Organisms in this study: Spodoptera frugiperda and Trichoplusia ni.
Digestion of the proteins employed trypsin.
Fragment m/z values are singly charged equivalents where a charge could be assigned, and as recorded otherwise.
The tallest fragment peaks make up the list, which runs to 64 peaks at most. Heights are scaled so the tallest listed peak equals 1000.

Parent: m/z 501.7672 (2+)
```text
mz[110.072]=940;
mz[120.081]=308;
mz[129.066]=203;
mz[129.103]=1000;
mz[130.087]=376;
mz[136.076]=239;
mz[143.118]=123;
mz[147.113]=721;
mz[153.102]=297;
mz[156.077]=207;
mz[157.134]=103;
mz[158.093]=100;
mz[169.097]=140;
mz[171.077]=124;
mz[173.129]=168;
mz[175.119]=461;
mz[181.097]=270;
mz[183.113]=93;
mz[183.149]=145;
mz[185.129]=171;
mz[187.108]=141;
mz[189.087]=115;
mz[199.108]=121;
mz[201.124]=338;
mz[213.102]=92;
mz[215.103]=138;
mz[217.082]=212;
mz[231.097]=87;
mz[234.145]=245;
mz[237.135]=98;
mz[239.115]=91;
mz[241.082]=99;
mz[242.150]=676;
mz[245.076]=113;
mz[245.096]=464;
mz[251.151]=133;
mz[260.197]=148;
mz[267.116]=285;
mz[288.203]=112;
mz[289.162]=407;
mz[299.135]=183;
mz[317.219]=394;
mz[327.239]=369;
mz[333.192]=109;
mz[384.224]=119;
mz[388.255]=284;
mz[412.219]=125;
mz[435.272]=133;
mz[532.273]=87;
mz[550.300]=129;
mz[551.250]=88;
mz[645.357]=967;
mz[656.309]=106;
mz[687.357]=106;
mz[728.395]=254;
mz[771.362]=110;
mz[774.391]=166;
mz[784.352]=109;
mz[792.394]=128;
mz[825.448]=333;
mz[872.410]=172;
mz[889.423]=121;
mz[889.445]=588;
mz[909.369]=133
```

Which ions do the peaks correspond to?
- y1, 147.113
- y2, 234.145
- y6, 645.357
- y7, 792.394
- y8, 889.445
- b6, 656.309
- y1-H2O, 129.103
- y1-NH3, 130.087
- y7-CH4SO, 728.395
- y8-CH4SO, 825.448
- a2, 183.149
- int PSN, 299.135
- int PSNI, 412.219

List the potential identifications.
1) LPM[+15.9949]PSNISK - 99%

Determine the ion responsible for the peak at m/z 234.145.
m/z 234.145 is identified as y2, representing the last 2 residues (SK), charge 1+.

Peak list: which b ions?
b6.